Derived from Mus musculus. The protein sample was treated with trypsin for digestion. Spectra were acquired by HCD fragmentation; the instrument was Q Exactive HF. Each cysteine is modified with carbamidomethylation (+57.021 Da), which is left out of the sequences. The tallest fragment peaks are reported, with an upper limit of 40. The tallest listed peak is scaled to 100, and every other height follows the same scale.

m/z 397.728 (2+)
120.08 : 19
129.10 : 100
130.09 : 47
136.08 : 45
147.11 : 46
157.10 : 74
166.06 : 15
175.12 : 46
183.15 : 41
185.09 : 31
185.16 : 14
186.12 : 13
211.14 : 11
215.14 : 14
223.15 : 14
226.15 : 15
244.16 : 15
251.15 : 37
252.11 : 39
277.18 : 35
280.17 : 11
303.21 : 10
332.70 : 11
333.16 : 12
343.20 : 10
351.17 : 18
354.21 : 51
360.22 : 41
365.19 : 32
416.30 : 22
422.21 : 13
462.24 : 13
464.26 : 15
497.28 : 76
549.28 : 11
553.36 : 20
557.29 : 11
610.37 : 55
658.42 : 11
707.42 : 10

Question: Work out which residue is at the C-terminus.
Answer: It is lysine (K).

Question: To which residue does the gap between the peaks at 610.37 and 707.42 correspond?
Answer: The difference is 97.05, which corresponds to proline (P), residue mass 97.05.

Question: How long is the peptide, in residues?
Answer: Its length is 7 residues.

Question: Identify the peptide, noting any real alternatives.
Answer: SPLHNVK
Certainty: secure, 99%

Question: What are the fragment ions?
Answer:
y1-H2O 129.10
y1-NH3 130.09
y1 147.11
a2 157.10
internal PL-CO 183.15
b2 185.09
internal PL 211.14
internal LH-CO 223.15
internal LH 251.15
internal HN 252.11
b3-H2O 280.17
y3-NH3 343.20
internal HNV 351.17
y6(2+) 354.21
y3 360.22
internal LHN 365.19
internal PLHN 462.24
internal LHNV 464.26
y4 497.28
b5 549.28
y5 610.37
y6 707.42